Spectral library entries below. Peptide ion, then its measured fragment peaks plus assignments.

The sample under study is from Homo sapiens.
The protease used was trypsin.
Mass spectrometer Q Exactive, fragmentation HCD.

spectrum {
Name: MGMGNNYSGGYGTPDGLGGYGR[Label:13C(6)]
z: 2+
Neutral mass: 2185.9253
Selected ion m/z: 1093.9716
104.054=18 imm. M|121.624=18|126.162=9
175.120=12|181.140=14 y1|189.072=11 b2
192.445=13|199.070=10|238.162=11 y2
244.865=10|256.175=11|277.156=12
359.718=12|458.245=16 y4|497.516=14
504.604=12|515.268=39 y5|518.271=21
588.190=23 b6-NH3|671.392=12|685.377=62 y7
755.646=13|788.714=12|897.454=100 y9
898.446=27|989.573=30|995.592=45
1055.510=47 y11|1056.538=21|1275.612=20 y13
1308.992=14|1332.622=31 y14|1333.603=17
1419.680=61 y15|1420.635=38|1582.701=17 y16
}
Assignment confidence: confident, 99%

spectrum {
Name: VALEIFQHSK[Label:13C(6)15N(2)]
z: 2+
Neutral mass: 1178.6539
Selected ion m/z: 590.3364
110.072=43 imm. H|120.081=26 imm. F|136.076=32
137.117=29 y1-H2O|143.118=65 a2|155.128=24 y1
157.134=34 int AL-CO|159.113=14|167.020=16
169.134=12|171.113=100 b2|181.139=13
185.130=32 int AL|187.108=17|215.140=23 int LE-CO
225.099=13 int HS|239.177=12|242.161=24 y2
243.134=37 int LE|268.167=11|284.198=20 b3
314.171=13 int ALE|361.206=12 y3-H2O|379.218=42 y3
413.240=17 b4|490.249=13 y4-NH3|505.284=24 y8^2
507.278=17 y4|540.802=13 y9^2|654.347=66 y5
655.339=21|767.434=77 y6|768.424=27
795.319=24|878.455=14 y7-H2O|894.374=16
896.473=60 y7|1009.562=42 y8|1010.545=19
1080.578=17
}
Assignment confidence: confident, 99%

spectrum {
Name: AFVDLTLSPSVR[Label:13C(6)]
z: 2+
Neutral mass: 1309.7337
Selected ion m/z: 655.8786
101.072=21|102.056=12|104.054=14
110.072=40|120.081=100 imm. F|129.103=17
136.076=37|137.117=14|141.103=18
143.118=13|147.113=15|155.127=16
157.134=20|159.092=25|169.098=28
173.129=23 int LS-CO|175.119=13|181.140=26 y1
185.129=18|191.119=48 a2|197.129=13
201.124=18 int LS|219.114=63 b2|242.151=13
284.125=16|464.295=22 y4|551.328=38 y5
664.415=41 y6|729.404=13|765.463=63 y7
766.453=15|771.418=16|793.381=13
814.942=37|815.431=16|838.427=13
863.470=39|878.541=23 y8|993.570=55 y9
1092.653=18 y10
}
Assignment confidence: confident, 99%

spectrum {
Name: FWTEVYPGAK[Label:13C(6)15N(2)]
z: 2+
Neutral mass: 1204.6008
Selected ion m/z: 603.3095
101.072=6|110.072=11|120.081=83 imm. F
129.103=7|130.066=26|132.081=11
136.076=21 imm. Y|137.104=5|137.117=9 y1-H2O
147.092=5|155.128=9 y1|159.092=26 imm. W
167.020=9|173.129=9|175.087=79
185.165=23|187.087=19|201.125=9
213.161=8|215.140=5|223.108=11
226.119=9 int PGA|231.098=10 int TE|251.104=15
252.180=8|306.161=46 a2|330.168=10 int TEV
334.156=20 b2|362.230=7 y4-H2O|379.236=5
380.240=100 y4|518.268=6|543.305=21 y5
642.374=15 y6|678.430=13|771.416=14 y7
793.390=5|841.483=5|872.465=54 y8
993.480=12
}
Assignment confidence: confident, 99%

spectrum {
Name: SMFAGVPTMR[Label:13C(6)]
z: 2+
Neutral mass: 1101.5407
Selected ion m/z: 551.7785
101.072=7|104.053=13 imm. M|110.072=46
120.081=100 imm. F|129.103=17|136.076=23
137.104=7|137.116=10|143.082=55
143.118=20|147.113=12|155.127=7
157.133=15|159.092=9|171.113=17
175.119=7|181.139=14 y1|191.085=57 a2
191.119=17 int FA-CO|199.180=8|219.080=42 b2
219.113=17 int FA|219.150=9|251.124=7
251.150=12|276.134=9 int FAG|288.203=12
355.070=8|366.147=10 b3|372.169=6
493.253=11 y4-NH3|510.281=71 y4|546.374=7
609.346=13 y5|666.371=66 y6|737.408=55 y7
834.488=7|884.477=41 y8|989.282=9
1046.721=8
}
Assignment confidence: confident, 99%